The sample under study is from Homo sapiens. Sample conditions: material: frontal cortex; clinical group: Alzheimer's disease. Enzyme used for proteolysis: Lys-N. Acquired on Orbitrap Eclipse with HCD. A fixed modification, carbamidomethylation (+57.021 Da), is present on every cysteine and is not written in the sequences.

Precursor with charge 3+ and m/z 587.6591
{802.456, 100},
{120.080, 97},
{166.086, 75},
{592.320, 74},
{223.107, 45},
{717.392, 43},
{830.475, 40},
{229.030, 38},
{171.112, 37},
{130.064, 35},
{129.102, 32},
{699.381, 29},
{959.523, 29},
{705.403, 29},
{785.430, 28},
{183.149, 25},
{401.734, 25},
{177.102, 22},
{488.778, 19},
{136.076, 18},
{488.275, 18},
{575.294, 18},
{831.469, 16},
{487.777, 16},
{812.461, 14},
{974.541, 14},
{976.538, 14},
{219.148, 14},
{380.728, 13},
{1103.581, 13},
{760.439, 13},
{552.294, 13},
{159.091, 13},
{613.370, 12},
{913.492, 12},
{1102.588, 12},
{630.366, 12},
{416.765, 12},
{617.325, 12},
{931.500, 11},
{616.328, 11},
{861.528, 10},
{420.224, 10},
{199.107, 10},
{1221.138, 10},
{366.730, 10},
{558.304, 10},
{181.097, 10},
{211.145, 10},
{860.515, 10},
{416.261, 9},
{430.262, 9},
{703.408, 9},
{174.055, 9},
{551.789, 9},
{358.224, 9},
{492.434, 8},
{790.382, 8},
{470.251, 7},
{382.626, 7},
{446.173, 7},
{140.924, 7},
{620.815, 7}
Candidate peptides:
1. KGAYPLSIEPIGVRFN, probable
Mods: none
Calculated mass: 1759.9621 Da
Precursor error: -3.8 ppm
Share of listed intensity explained: 50%
Cleavages seen: 7 of 15
From protein: Ceruloplasmin (CP, P00450)
Organism: Homo sapiens
Observed mass: 1759.955 Da
Residues whose order the peaks leave open: K1-Y4, P5-L6, G12-N16
Labelled peaks: 120.080 [b3-H2O^2] | 136.076 [Imm-Y] | 171.112 [int. IG] | 183.149 [int. PL-CO] | 211.145 [int. PL] | 401.734 [y7^2] | 420.224 [b4] | 575.294 [y5-NH3] | 592.320 [y5] | 630.366 [b6] | 699.381 [b7-H2O] | 705.403 [y6] | 717.392 [b7] | 785.430 [y7-NH3] | 802.456 [y7] | 812.461 [b8-H2O] | 830.475 [b8] | 913.492 [y8-H2O] | 931.500 [y8] | 959.523 [b9]